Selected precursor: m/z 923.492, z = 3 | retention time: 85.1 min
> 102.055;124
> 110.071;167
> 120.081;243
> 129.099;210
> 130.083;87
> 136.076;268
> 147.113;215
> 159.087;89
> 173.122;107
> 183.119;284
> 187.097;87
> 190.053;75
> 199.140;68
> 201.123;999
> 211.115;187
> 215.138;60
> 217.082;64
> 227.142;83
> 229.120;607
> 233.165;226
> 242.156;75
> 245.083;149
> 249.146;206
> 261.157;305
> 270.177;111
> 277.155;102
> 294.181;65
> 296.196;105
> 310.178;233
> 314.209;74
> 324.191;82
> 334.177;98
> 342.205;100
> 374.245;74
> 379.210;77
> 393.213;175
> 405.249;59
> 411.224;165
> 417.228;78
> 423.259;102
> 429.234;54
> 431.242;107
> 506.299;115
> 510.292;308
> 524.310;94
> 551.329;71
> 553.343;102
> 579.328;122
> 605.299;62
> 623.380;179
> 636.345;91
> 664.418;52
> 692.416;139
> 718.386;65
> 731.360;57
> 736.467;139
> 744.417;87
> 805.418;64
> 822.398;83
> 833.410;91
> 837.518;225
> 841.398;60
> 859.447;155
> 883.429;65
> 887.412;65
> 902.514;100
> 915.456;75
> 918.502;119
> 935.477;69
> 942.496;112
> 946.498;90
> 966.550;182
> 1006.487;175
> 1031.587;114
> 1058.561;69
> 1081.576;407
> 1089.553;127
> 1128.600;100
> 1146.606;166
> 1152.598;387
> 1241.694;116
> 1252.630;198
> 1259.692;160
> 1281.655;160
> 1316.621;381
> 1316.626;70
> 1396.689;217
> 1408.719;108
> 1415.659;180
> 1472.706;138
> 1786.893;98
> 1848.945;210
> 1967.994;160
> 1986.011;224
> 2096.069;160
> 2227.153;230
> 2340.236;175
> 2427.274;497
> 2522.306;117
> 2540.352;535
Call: EVLSLLQHPELLDEADETLLSLYK (firm, 99%)
Formula: C125H202N28O42
Theoretical neutral mass: 2767.4531 Da
Explained intensity: 56%
Cleavages seen: 20 of 23
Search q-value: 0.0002
Precursor neutral mass: 2767.454 Da
Peaks accounted for: a1 = 102.055, imm(H) = 110.071, imm(Y) = 136.076, y1 = 147.113, a2 = 201.123, internal TL = 215.138, b2 = 229.120, internal LY = 277.155, y2 = 310.178, a3 = 314.209, b3-H2O = 324.191, b3 = 342.205, internal LQH = 379.210, y3-H2O = 405.249, b4-H2O = 411.224, y3 = 423.259, b4 = 429.234, y4 = 510.292, b5-H2O = 524.310, y5 = 623.380, y6 = 736.467, b13++ = 744.417, y7 = 837.518, b8-H2O = 902.514, y8 = 966.550, y9 = 1081.576, b10-H2O = 1128.600, b10 = 1146.606, y10 = 1152.598, b11-H2O = 1241.694, b11 = 1259.692, y11 = 1281.655, y12 = 1396.689, y16 = 1848.945, y17-H2O = 1967.994, y17 = 1986.011, y18-H2O = 2096.069, y19 = 2227.153, y20 = 2340.236, y21 = 2427.274, y22-H2O = 2522.306, y22 = 2540.352

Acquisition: Digestion: trypsin.